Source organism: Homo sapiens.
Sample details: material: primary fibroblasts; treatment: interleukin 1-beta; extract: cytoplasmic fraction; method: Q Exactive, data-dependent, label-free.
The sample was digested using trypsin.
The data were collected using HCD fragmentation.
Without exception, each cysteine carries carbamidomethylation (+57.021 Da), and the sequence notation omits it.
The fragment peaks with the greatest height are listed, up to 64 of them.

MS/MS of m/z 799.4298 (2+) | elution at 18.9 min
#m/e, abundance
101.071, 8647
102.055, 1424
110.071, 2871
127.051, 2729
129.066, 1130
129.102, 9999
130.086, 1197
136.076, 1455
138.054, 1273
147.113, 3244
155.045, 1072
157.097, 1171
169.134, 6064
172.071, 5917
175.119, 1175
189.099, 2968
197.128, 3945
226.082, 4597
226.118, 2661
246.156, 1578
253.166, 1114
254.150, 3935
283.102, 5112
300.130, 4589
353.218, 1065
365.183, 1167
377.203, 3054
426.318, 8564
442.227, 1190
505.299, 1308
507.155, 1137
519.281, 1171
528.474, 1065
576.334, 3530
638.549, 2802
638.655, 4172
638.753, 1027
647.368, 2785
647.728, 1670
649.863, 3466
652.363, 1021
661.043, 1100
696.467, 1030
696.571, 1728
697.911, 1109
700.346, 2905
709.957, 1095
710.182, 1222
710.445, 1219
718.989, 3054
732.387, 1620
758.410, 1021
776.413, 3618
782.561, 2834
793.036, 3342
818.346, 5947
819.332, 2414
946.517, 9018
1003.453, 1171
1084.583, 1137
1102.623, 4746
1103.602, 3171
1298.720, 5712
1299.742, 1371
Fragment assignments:
101.071: Imm-Q
102.055: Imm-E
129.102: y1-H2O
130.086: y1-NH3
147.113: y1
155.045: b2-NH3
172.071: b2
254.150: int. PVG
283.102: b3-NH3
300.130: b3
353.218: int. PVGV
377.203: y3
505.299: y4
576.334: y5
647.368: y6
649.863: y13++
758.410: y7-H2O
776.413: y7
946.517: y9
1298.720: y13
First choice: GNQPVGVGLEAAKTEK
Assignment confidence: 0.99
Elemental formula: C68H116N20O24 | Theoretical neutral mass: 1596.8471 Da | Explained intensity: 44% | Cleavages seen: 9 of 15 | Species: Homo sapiens